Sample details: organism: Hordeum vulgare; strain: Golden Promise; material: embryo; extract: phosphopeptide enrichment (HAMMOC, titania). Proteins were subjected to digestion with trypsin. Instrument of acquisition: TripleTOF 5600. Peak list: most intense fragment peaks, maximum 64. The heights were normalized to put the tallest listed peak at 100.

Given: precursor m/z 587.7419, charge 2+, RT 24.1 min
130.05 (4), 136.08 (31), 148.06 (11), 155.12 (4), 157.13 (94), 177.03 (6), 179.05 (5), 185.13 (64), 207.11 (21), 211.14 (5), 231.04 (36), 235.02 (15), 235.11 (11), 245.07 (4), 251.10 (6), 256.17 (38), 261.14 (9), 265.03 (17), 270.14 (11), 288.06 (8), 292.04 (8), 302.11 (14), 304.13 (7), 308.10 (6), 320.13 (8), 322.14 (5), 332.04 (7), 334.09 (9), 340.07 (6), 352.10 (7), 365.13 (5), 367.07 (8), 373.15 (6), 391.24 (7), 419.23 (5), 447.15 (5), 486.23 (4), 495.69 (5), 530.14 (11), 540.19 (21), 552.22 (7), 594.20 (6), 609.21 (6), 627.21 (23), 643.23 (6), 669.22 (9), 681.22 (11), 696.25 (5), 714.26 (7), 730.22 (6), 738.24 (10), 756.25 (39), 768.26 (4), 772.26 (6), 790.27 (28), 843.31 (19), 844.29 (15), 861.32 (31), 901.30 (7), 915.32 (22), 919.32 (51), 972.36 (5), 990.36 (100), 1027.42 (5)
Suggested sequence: ALAYSC[+305.0682]LE
Estimated probability: 0.90
Elemental formula: C48H75N11O19S2 | Theoretical neutral mass: 1173.4682 Da | Precursor error: +0.9 ppm | Intensity explained: 54% | Cleavages seen: 6 of 7 | Neutral mass: 1173.469 Da | Order taken from the database: A1-L2
Fragment annotation: 130.05 -> y1-H2O; 136.08 -> imm Y; 148.06 -> y1; 157.13 -> a2; 185.13 -> b2; 207.11 -> internal-AY-CO; 235.11 -> internal-AY; 251.10 -> internal-YS; 256.17 -> b3; 261.14 -> y2; 419.23 -> b4; 669.22 -> y3; 730.22 -> internal-AYSC[+305.0682]; 738.24 -> y4-H2O; 756.25 -> y4; 772.26 -> internal-YSC[+305.0682]L; 901.30 -> y5-H2O; 919.32 -> y5; 972.36 -> y6-H2O; 990.36 -> y6; 1027.42 -> b7